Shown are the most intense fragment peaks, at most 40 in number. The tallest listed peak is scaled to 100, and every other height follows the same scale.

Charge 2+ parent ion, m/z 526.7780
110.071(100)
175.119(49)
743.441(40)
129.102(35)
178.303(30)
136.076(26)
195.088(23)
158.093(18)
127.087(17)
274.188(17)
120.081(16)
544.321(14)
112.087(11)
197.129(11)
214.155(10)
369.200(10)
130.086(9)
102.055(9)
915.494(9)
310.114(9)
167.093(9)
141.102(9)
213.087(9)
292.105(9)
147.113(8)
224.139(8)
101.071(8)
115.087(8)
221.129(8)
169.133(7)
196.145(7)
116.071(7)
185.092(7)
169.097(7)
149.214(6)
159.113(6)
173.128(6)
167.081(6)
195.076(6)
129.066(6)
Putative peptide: HGDPVTLTGR
Estimated confidence: 0.90
Monoisotopic mass: 1051.5411 Da
Precursor error: +0.4 ppm
Matched intensity: 51%
Bond coverage: 4 of 9
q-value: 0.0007
Protein's organism: Scylla paramamosain
Neutral mass: 1051.541 Da
Stretches of unproven order: P4-G9
Identified fragments: 175.119 [y1]; 743.441 [y7]; 915.494 [y9]; 195.088 [b2]; 310.114 [b3]; 158.093 [y1-NH3]; 292.105 [b3-H2O]; 167.093 [a2]; 169.133 [internal PV-CO]; 185.092 [internal DP-CO]; 197.129 [internal PV]; 213.087 [internal DP]; 110.071 [Imm-H]; 112.087 [Imm-R-NH3]

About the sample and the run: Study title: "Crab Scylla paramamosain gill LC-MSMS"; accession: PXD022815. The origin of the sample is Scylla paramamosain. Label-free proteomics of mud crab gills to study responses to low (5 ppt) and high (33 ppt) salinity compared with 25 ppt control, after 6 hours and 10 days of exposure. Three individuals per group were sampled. The digest was prepared with trypsin. The spectra come from Orbitrap Fusion Lumos, and fragmentation was by HCD.